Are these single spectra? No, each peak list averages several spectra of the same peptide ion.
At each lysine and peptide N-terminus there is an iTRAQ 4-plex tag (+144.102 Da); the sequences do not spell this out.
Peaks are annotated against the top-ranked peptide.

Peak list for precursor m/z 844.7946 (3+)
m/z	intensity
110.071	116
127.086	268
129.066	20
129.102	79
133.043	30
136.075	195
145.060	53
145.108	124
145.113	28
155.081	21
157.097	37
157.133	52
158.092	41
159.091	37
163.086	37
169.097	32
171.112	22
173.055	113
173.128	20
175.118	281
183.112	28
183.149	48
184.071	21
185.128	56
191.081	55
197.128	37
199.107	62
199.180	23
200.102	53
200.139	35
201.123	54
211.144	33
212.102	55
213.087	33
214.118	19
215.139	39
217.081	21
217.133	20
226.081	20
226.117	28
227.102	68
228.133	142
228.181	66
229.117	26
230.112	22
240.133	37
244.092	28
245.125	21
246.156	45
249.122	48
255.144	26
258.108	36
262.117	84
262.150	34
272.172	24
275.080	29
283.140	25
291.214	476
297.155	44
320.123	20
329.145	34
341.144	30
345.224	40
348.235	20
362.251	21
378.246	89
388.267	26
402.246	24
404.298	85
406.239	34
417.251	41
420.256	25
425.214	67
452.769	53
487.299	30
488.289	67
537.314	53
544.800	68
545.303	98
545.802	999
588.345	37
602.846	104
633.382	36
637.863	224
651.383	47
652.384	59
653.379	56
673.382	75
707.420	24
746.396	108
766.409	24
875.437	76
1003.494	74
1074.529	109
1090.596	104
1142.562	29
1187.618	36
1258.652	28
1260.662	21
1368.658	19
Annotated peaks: cleaved tag = 145.11; y1-NH3 = 158.09; y1 = 175.12; internal SAA-H2O = 212.10; internal SAA = 230.11; b1 = 246.16; internal AAD = 258.11; internal AQE = 329.15; b5^2 = 417.25; b6^2 = 452.77; y4 = 487.30; b7^2 = 488.29; b8^2 = 545.80; internal DKIS = 588.35; b3 = 633.38; b10^2 = 637.86; b11^2 = 673.38; y7 = 746.40; y8 = 875.44; y9 = 1003.49; y10 = 1074.53; b8 = 1090.60; y11 = 1187.62; y12 = 1258.65
Call: TDKISAADIAAIAQEAGMQAIR
Probability: 99%
Mods: only the fixed ones
Chemical formula: C102[13C]6H186N30[15N]2O35S
Monoisotopic mass: 2531.3621 Da
Bond coverage: 14 of 21
Order not fixed by the main ion series: D2-K3, I4-S5, I9-A10, A16-M18, Q19-I21

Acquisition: The sample was obtained from Plasmodium falciparum. Fragment ions were generated by HCD.